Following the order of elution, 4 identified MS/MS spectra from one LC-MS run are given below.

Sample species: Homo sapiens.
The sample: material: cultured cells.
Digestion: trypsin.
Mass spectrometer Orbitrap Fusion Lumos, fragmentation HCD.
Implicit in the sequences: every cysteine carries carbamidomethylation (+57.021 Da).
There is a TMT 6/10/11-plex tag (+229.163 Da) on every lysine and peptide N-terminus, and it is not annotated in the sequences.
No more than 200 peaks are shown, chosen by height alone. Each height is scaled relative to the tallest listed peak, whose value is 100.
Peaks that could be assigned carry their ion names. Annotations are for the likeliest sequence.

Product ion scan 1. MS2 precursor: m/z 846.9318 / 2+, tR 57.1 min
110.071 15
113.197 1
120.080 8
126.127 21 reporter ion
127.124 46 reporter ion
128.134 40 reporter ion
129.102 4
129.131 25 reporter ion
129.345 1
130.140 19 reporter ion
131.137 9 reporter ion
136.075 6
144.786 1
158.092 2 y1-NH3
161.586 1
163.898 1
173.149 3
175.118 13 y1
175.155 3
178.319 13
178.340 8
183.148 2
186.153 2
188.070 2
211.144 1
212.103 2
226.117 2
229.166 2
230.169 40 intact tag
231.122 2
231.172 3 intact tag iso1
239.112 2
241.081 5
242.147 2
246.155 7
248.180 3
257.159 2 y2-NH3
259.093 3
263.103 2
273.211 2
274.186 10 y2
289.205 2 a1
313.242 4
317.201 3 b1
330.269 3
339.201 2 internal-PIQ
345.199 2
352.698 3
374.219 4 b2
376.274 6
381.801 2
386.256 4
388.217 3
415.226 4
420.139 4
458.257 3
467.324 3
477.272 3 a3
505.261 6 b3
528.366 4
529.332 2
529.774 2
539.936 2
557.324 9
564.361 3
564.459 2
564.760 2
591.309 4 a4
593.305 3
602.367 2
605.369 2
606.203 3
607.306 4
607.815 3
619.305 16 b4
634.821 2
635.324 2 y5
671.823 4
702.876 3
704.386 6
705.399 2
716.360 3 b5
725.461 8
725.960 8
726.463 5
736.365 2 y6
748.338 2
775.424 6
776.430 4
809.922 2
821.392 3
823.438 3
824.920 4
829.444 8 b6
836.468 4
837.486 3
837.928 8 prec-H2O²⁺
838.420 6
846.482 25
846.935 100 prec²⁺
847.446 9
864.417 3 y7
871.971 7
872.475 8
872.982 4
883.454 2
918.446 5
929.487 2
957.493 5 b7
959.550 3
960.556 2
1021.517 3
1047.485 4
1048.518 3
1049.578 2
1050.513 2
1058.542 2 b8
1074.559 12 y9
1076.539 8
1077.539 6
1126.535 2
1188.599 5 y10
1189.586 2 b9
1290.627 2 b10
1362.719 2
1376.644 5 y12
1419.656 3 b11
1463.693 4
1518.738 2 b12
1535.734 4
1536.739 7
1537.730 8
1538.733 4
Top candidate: SGMNPIQTMTEVR
Estimated probability: 0.99
Close rivals: none

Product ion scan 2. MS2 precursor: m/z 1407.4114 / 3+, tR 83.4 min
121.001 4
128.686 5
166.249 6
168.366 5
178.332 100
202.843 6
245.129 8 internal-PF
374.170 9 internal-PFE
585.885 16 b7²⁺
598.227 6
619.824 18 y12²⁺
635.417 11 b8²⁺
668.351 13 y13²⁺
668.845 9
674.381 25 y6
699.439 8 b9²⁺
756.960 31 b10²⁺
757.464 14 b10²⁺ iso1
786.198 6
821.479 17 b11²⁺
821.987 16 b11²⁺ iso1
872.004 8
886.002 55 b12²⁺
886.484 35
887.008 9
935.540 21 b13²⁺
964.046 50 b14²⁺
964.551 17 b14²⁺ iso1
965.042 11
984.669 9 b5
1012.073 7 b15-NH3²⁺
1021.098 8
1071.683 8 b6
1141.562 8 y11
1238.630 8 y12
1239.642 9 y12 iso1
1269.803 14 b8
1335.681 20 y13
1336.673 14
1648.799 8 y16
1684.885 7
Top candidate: AKQVVSVVQDEEVGLPFEASPESPPPASPDGVTEIR via the M+1 peak
Estimated probability: 0.90
Close rivals: none

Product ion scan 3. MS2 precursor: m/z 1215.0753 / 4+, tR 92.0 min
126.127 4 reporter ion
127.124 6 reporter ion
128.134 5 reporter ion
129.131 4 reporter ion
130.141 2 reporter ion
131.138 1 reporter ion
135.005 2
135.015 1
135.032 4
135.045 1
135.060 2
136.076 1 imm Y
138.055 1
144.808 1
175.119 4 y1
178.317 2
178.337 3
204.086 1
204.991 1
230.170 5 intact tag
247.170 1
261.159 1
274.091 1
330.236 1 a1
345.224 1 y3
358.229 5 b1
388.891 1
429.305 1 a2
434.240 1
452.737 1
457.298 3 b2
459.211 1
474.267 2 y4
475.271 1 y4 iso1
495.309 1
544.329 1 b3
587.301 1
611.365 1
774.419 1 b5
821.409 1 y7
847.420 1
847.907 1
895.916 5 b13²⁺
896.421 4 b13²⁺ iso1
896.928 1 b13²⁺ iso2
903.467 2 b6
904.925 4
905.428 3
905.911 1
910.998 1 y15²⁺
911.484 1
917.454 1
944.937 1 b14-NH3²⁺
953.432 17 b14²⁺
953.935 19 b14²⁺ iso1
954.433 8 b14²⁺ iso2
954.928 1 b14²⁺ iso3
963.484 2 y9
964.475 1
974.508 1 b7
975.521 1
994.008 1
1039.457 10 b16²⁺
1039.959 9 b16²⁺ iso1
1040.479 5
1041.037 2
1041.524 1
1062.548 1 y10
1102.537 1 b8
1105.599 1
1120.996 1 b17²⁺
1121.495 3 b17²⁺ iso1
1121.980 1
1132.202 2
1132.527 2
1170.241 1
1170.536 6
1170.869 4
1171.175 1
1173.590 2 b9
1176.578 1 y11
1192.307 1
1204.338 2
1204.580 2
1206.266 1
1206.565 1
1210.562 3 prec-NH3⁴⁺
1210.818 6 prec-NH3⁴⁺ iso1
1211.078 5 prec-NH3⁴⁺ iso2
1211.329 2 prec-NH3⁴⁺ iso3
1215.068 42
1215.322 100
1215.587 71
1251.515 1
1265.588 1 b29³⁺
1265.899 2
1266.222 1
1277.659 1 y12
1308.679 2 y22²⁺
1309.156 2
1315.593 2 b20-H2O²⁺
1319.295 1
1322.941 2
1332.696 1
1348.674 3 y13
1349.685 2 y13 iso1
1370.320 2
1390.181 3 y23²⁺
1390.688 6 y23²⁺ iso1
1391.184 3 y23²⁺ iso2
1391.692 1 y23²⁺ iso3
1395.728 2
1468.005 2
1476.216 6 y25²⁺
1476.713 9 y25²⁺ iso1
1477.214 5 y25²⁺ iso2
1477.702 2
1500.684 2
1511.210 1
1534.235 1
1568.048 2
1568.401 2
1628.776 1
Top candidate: QVSTEEAQAWCRDN[Deamidated]GDYPYFETSAKDATNVAAAFEEAVR via the M+1 peak
Estimated probability: 0.90
Close rivals: none

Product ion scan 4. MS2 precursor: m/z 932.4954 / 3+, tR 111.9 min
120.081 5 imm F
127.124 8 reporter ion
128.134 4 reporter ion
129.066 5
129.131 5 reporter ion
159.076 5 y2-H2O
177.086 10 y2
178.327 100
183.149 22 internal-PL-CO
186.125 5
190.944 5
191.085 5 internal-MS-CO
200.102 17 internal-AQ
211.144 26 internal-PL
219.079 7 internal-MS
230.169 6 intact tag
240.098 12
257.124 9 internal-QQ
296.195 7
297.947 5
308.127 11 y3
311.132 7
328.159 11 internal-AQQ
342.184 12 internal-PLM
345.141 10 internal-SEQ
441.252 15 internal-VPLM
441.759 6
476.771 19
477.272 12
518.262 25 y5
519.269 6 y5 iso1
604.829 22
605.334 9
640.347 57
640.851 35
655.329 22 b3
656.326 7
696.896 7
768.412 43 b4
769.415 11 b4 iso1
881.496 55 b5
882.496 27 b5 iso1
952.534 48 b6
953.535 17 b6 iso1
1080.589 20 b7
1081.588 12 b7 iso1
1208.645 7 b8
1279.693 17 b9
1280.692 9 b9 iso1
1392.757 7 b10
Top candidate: FYDLLAQQAILSLESEQVPLMSA
Estimated probability: 0.99
Close rivals: none